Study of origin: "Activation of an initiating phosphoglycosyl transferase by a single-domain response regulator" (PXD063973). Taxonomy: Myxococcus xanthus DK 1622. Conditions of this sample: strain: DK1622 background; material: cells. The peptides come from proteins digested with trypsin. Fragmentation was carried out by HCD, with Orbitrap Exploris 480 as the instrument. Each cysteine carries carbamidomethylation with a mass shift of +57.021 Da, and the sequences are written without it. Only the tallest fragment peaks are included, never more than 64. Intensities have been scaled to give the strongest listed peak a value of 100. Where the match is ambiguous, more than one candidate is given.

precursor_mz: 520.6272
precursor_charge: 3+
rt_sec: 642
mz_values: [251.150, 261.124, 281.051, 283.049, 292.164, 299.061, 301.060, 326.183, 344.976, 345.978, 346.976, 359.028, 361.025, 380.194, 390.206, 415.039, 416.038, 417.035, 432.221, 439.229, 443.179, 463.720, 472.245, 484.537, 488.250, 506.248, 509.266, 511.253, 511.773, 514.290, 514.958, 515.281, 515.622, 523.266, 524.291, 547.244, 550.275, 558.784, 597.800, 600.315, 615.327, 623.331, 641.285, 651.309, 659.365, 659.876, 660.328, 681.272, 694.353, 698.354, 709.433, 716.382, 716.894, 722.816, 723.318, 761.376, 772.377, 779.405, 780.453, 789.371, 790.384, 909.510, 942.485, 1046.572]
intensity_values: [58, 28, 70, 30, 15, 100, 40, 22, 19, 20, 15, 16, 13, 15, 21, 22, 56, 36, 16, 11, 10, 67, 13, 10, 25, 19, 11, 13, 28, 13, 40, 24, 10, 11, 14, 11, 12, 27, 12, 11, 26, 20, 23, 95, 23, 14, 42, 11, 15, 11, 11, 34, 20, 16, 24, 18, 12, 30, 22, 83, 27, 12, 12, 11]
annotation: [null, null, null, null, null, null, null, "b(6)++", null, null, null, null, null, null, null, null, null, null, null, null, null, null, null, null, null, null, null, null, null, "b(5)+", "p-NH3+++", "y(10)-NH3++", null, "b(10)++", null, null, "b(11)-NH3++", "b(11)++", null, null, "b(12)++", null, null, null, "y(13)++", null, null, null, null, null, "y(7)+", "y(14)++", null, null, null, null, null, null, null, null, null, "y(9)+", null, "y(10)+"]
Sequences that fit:
* KNTAVHEAGHALLAK, 99%
Molecular formula: C68H114N22O20
Calculated monoisotopic mass: 1558.8580 Da
Mass error: +1.2 ppm
Matched intensity: 16%
Backbone bonds with an ion: 8 of 14
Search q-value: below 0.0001
Protein's organism: Myxococcus xanthus
Precursor neutral mass: 1558.860 Da
Order not fixed by the main ion series: T3-V5, E7-A8, G9-H10, L13-K15